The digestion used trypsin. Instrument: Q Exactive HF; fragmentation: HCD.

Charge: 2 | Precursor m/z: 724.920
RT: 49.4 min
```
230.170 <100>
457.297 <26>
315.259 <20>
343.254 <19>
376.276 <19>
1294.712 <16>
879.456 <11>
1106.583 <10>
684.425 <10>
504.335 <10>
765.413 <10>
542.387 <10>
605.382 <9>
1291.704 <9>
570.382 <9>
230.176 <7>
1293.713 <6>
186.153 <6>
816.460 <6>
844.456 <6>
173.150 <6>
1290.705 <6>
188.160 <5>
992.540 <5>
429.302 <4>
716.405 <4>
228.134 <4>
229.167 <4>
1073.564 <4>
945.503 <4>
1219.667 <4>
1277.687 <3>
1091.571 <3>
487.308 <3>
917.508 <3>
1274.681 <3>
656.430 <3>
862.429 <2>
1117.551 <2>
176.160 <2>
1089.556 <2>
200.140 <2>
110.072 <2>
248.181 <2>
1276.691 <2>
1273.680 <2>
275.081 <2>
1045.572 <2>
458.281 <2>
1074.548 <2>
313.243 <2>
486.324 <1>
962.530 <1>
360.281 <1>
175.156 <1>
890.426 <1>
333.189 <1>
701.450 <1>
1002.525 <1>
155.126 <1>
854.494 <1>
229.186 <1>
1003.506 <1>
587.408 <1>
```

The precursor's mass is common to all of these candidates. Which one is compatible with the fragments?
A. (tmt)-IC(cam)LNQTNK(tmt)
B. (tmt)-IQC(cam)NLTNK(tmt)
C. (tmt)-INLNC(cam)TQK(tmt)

The answer is C.

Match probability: 99%
Marked peaks: NL-CO internal 200.140, NL internal 228.134, tag ion 230.170, NC(cam) internal 275.081, a1 315.259, b1 343.254, y1 376.276, a2 429.302, b2 457.297, y2-H2O 486.324, y2-NH3 487.308, y2 504.335, a3 542.387, b3 570.382, y3 605.382, a4 656.430, b4 684.425, precursor-NH3++ 716.405, y4 765.413, a5 816.460, b5 844.456, y5-NH3 862.429, y5 879.456, a6 917.508, b6 945.503, y6 992.540, a7 1045.572, b7 1073.564, y7-NH3 1089.556, y7 1106.583